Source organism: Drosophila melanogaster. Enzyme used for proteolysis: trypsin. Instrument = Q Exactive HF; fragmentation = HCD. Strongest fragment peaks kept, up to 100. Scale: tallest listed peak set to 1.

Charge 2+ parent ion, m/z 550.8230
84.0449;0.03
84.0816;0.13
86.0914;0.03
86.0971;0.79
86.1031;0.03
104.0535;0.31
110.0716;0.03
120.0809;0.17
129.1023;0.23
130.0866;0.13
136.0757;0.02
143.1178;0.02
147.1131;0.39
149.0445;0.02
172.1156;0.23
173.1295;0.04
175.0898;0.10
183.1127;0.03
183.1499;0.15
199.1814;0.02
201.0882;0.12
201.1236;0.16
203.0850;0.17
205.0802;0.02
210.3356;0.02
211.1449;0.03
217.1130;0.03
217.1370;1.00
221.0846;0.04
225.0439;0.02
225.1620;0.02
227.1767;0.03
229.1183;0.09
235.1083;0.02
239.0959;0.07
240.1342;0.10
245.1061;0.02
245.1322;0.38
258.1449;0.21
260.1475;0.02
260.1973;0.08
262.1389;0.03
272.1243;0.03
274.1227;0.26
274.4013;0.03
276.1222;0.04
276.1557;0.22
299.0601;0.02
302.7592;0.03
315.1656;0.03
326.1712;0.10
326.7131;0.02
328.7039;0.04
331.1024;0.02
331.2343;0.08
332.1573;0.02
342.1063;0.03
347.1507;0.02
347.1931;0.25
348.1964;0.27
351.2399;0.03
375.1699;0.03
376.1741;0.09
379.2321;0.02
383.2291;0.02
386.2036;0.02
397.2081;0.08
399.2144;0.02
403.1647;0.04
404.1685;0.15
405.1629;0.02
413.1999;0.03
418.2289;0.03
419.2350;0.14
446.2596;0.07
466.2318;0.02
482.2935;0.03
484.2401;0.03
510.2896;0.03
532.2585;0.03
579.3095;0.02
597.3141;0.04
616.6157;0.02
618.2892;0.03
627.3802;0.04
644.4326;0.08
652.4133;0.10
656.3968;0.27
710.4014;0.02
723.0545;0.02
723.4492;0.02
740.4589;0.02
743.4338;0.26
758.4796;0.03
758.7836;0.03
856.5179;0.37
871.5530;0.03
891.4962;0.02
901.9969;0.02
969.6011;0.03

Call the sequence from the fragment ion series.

Precursor m/z 550.8230 at 2+ works out to 1099.631 Da neutral mass.

y series read C-terminus first; origin at water plus a proton (19.018):
y1 147.1131: +128.0953 = K
y2 260.1973: +113.0842 = L/I
y3 331.2343: +71.0370 = A
y4 446.2596: +115.0253 = D
y6 656.3968: +210.1372 = a gap that fits L/I + P (order open)
y7 743.4338: +87.0370 = S
y8 856.5179: +113.0841 = L/I
y9 969.6011: +113.0832 = L/I
The whole peptide (MH+) lies 131.04 above the last y ion, matching M

These singly charged ions give only part of the sequence: MLLS<210.1372>DALK. L = Leu or Ile.

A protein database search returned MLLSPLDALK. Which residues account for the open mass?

PL accounts for the 210.1372 gap (calc. 210.137).
Peptide mass: 1099.631 Da (calculated).

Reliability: 99%
Assignments: 84.0816: immonium K-17 | 86.0971: immonium L/I | 104.0535: immonium M | 129.1023: y1-18 | 130.0866: y1-17 | 147.1131: y1 | 173.1295: internal LS-28 | 183.1127: internal LS-18 | 183.1499: internal PL-28 | 199.1814: internal LL-28 | 201.1236: internal LS | 211.1449: internal PL | 217.1370: a2 | 227.1767: internal LL | 229.1183: internal LD | 245.1322: b2 | 260.1973: y2 | 326.1712: internal PLD | 328.7039: y6^2+ | 331.2343: y3 | 397.2081: internal PLDA | 446.2596: y4 | 510.2896: internal PLDAL | 656.3968: y6 | 743.4338: y7 | 856.5179: y8 | 969.6011: y9